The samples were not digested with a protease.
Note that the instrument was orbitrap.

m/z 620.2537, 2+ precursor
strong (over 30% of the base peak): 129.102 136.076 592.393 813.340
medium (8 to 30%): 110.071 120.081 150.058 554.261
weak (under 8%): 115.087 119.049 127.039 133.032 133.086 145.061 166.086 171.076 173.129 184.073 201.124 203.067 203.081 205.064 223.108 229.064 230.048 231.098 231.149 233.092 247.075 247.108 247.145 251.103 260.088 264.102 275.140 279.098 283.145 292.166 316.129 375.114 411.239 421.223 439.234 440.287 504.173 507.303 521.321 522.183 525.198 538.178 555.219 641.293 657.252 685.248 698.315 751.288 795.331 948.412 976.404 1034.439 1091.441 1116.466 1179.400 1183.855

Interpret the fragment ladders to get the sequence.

Taking the precursor at m/z 620.2537 with its charge of 2+, we get a neutral mass of 1238.493 Da.

b ions, from the N-terminus, starting at a proton (1.007):
b2 292.166: +291.159 = a mass that would fit K + Y
b3 439.234: +147.068 = F
b4 554.261: +115.027 = D
b5 641.293: +87.032 = S
b6 698.315: +57.022 = G
b7 813.340: +115.025 = D
b8 976.404: +163.064 = Y
Step from the last b ion to MH+ less water: 245.09 = a mass that would fit M + N

Partial sequence: [291.159 Da]FDSGDY[245.09 Da].

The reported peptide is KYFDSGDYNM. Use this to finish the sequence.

KY weighs 291.158, for the gap of 291.159.
NM weighs 245.083, for the gap of 245.09.
Its calculated mass is 1238.491 Da, and the precursor gives 1238.493.

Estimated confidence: 99%
Ion assignments: 150.058 -> y1, 264.102 -> y2, 292.166 -> b2, 439.234 -> b3, 554.261 -> b4, 641.293 -> b5, 698.315 -> b6, 813.340 -> b7, 976.404 -> b8, 247.075 -> y2-NH3, 275.140 -> b2-NH3, 421.223 -> b3-H2O, 795.331 -> b7-H2O, 411.239 -> a3, 948.412 -> a8, 145.061 -> int(SG), 203.067 -> int(DS), 251.103 -> int(DY-CO), 260.088 -> int(DSG), 279.098 -> int(DY), 375.114 -> int(DSGD), 120.081 -> immonium F, 136.076 -> immonium Y